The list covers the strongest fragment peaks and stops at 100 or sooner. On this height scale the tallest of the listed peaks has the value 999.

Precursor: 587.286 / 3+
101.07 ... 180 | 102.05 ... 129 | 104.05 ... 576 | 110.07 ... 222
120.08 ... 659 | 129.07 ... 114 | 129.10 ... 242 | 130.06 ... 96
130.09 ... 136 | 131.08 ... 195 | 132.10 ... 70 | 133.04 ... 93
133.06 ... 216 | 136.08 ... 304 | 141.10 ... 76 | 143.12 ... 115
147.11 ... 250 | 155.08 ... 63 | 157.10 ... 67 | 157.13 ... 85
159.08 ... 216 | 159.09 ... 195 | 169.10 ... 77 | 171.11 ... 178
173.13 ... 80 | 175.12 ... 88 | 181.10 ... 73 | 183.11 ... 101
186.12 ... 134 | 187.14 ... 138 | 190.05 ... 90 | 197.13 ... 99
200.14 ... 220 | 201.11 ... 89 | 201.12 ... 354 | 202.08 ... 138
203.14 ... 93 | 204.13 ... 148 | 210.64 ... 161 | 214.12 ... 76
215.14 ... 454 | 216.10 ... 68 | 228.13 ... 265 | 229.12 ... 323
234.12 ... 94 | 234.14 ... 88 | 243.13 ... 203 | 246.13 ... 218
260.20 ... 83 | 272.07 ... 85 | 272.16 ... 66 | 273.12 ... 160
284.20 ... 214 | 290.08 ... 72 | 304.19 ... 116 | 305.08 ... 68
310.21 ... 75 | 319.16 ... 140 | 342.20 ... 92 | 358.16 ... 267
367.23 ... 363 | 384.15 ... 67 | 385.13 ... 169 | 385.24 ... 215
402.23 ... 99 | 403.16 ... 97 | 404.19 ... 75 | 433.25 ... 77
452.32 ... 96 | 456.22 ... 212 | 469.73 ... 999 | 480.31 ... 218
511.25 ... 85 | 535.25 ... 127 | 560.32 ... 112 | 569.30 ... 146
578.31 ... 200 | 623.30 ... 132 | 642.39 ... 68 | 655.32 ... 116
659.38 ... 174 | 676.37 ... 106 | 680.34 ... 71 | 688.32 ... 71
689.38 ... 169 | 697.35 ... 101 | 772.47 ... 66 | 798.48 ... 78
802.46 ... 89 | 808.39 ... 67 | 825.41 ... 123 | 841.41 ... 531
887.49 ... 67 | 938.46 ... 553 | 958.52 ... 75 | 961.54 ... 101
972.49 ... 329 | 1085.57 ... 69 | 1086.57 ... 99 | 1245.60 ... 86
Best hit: ASNLEC[Carbamidomethyl]IFQQLHDGK
Confidence: very high
Alternatives: none
Modified residues: carbamidomethylation on C6
Explained intensity: 26%
Backbone bonds with an ion: 12 of 14
Labelled peaks:
| m/z | ion |
|---|---|
| 147.11 | y1 |
| 204.13 | y2 |
| 319.16 | y3 |
| 456.22 | y4 |
| 569.30 | y5 |
| 697.35 | y6 |
| 825.41 | y7 |
| 972.49 | y8 |
| 1085.57 | y9 |
| 1245.60 | y10 |
| 623.30 | y10^2+ |
| 159.08 | b2 |
| 273.12 | b3 |
| 129.10 | y1-18 |
| 130.09 | y1-17 |
| 186.12 | y2-18 |
| 808.39 | y7-17 |
| 131.08 | a2 |
| 403.16 | internal LEC[Carbamidomethyl] |
| 101.07 | immonium Q |
| 102.05 | immonium E |
| 110.07 | immonium H |
| 120.08 | immonium F |
| 133.04 | immonium C(cam) |

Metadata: Sample source (organism): Actinia fragacea. Recorded for this sample: extract: SDT buffer protein extract, trypsin digest. The peptides come from proteins digested with trypsin. Data were collected with HCD fragmentation on Q Exactive HF.